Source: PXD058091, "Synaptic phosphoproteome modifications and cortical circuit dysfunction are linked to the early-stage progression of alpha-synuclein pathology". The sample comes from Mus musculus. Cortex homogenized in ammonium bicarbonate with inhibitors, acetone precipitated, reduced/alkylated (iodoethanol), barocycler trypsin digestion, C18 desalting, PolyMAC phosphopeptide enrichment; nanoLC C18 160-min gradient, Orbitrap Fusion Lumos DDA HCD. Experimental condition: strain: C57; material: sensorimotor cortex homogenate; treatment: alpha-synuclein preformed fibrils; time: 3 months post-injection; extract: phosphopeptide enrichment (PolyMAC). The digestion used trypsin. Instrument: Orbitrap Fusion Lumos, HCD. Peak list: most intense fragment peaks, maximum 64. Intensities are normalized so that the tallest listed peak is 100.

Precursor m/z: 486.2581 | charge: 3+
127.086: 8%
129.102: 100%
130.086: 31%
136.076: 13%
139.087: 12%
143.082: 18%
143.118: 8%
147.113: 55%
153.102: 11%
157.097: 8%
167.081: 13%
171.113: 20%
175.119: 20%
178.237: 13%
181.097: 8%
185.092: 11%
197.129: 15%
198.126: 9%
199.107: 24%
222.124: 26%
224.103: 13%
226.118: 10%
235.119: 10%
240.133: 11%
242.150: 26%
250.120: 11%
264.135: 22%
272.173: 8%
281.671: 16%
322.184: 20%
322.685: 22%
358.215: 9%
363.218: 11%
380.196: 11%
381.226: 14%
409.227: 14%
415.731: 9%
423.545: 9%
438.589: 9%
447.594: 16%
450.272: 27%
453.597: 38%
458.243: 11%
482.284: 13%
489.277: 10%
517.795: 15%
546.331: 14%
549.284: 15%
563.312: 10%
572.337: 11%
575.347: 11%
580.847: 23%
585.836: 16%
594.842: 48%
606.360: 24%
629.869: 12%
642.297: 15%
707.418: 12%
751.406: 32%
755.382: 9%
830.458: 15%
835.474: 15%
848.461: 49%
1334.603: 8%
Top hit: TPS[Phospho]KKQTGVFGVK
Confidence: 65%
Not ruled out: T[Phospho]PSKKQTGVFGVK, 30%
Protein match: Active breakpoint cluster region-related protein (Abr, Q5SSL4); Neutral mass: 1455.752 Da
Fragment matches, assuming the first:
y1 147.113
y4 450.272
y6 606.360
y8 835.474
y9++ 482.284
y10++ 546.331
b2 199.107
y1-H2O 129.102
y1-NH3 130.086
y8-H2O++ 409.227
y11-H3PO4++ 580.847
b2-H2O 181.097
a2 171.113
precursor-H3PO4+++ 453.597